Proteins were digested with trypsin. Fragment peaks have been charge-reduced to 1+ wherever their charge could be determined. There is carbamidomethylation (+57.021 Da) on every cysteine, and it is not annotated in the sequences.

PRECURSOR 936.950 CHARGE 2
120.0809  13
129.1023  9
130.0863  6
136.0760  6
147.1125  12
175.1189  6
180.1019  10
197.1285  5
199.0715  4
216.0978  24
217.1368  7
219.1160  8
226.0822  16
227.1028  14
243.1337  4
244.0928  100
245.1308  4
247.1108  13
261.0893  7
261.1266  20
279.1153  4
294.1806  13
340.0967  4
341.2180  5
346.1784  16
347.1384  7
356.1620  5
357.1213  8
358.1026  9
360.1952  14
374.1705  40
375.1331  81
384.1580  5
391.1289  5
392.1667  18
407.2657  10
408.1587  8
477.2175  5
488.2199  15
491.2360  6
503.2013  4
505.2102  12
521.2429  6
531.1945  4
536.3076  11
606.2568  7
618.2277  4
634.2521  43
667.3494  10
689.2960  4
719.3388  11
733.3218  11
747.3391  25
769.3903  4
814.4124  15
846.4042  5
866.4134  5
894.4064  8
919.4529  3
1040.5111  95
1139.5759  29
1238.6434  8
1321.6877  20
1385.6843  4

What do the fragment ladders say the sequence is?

The precursor has m/z 936.950 and charge 2+, which gives a neutral mass of 1871.885 Da.

Reading the y ions from the C-terminus, with water plus a proton (19.018) as the start:
y1 147.1125: +128.0947 = K
y2 294.1806: +147.0681 = F
y3 407.2657: +113.0851 = L/I
y4 536.3076: +129.0419 = E
y5 667.3494: +131.0418 = M
y6 814.4124: +147.0630 = F
y8 1040.5111: +226.0987 = a gap that could be E + P
y9 1139.5759: +99.0648 = V
y10 1238.6434: +99.0675 = V
y11 1385.6843: +147.0409 = M(+15.99)
What remains between the final y ion and the whole peptide (MH+)? 487.21 = a gap, left open

b series, read from the N-terminus, starting from a proton (1.007):
b2 244.0928: +243.0855 = a gap that could be D + Q, or E + N, or G + W
b3 375.1331: +131.0403 = M
b4 488.2199: +113.0868 = L/I

These singly charged ions give only part of the sequence: (243.0855 Da)MLM[Oxidation]VV(226.0987 Da)FMELFK. Read L as L or I.

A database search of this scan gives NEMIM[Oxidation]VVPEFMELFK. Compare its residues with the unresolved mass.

NE accounts for the 243.0855 gap (calc. 243.086).
PE accounts for the 226.0987 gap (calc. 226.095).
The peptide's calculated mass is 1871.887 Da.

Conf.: 99%
Peak identities: y1 (147.1125), y2 (294.1806), y3 (407.2657), y4 (536.3076), y5 (667.3494), y6 (814.4124), y8 (1040.5111), y9 (1139.5759), y10 (1238.6434), y11 (1385.6843), b2 (244.0928), b3 (375.1331), b4 (488.2199), y1-18 (129.1023), y1-17 (130.0863), y11-64 (1321.6877), b2-18 (226.0822), b3-18 (357.1213), b3-17 (358.1026), b5-17 (618.2277), b7-64 (769.3903), a2 (216.0978), a3 (347.1384), VP internal (197.1285), MI-28 internal (217.1368), M[Oxidation]V-28 internal (219.1160), PE internal (227.1028), EL internal (243.1337), MI internal (245.1308), M[Oxidation]V internal (247.1108), EM internal (261.0893), IM[Oxidation] internal (261.1266), FM internal (279.1153), M[Oxidation]VV internal (346.1784), PEF-18 internal (356.1620), IM[Oxidation]V internal (360.1952), PEF internal (374.1705), MIM[Oxidation] internal (392.1667), EFM internal (408.1587), MIM[Oxidation]V internal (491.2360), PEFM internal (505.2102), FMEL internal (521.2429), PEFME internal (634.2521), PEFMEL internal (747.3391), imm F (120.0809)